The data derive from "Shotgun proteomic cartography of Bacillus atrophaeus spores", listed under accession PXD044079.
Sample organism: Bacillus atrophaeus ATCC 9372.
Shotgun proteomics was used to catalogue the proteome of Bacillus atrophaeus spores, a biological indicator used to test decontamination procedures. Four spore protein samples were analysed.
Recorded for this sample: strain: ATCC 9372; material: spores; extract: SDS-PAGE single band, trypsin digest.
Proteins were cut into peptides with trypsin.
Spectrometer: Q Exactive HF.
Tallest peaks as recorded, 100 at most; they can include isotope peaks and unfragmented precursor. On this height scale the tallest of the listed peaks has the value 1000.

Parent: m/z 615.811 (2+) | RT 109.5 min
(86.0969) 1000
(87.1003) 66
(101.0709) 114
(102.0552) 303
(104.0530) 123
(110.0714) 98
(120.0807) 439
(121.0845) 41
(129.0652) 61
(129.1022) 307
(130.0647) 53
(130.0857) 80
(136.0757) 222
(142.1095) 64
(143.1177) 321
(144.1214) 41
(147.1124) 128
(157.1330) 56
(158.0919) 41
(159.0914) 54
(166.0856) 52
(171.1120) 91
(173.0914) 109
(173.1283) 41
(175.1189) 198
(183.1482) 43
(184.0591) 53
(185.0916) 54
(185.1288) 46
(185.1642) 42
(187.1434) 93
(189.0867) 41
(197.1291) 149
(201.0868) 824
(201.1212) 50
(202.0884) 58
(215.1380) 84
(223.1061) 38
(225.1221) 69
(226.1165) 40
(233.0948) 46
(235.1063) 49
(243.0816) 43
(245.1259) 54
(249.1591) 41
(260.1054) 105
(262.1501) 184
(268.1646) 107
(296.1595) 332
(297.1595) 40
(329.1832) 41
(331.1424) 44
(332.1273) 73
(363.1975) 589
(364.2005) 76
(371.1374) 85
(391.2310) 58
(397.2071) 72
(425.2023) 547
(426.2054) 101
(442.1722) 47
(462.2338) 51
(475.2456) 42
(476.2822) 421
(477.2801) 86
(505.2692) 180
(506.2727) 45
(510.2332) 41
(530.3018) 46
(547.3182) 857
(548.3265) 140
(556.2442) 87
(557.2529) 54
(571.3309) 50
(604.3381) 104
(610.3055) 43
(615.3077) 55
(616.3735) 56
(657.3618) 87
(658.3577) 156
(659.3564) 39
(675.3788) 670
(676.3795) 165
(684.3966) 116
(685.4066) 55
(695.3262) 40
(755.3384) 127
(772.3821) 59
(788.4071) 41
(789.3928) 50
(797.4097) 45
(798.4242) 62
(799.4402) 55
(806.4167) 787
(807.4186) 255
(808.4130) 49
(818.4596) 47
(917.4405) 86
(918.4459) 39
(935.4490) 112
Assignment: [-17.0265]-QIAEMQALTSR
How sure: near certain, 99%
Theoretical neutral mass: 1229.6074 Da
Intensity explained: 71%
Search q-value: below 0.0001
Protein match: Probable nitronate monooxygenase (BATR1942_13470, A0ABN3ZDC5)
Neutral mass: 1229.607 Da
Annotation: 175.1189 (y1), 262.1501 (y2), 363.1975 (y3), 476.2822 (y4), 547.3182 (y5), 675.3788 (y6), 806.4167 (y7), 935.4490 (y8), 225.1221 (b2), 296.1595 (b3), 425.2023 (b4), 556.2442 (b5), 755.3384 (b7), 158.0919 (y1-NH3), 245.1259 (y2-NH3), 657.3618 (y6-H2O), 658.3577 (y6-NH3), 329.1832 (y6-H2O 2+), 788.4071 (y7-H2O), 789.3928 (y7-NH3), 917.4405 (y8-H2O), 197.1291 (a2), 268.1646 (a3), 397.2071 (a4), 157.1330 (internal IA-CO), 173.0914 (internal AE-CO), 185.1288 (internal IA), 187.1434 (internal LT-CO), 189.0867 (internal TS), 201.0868 (internal AE), 215.1380 (internal LT), 260.1054 (internal MQ), 331.1424 (internal MQA), 332.1273 (internal AEM), 86.0969 (imm. L/I), 101.0709 (imm. Q), 102.0552 (imm. E), 104.0530 (imm. M), 87.1003 (imm. L/I 13C), 202.0884 (internal AE 13C), 297.1595 (b3 13C), 364.2005 (y3 13C), 426.2054 (b4 13C), 548.3265 (y5 13C), 557.2529 (b5 13C), 659.3564 (y6-NH3 13C), 676.3795 (y6 13C), 807.4186 (y7 13C), 918.4459 (y8-H2O 13C)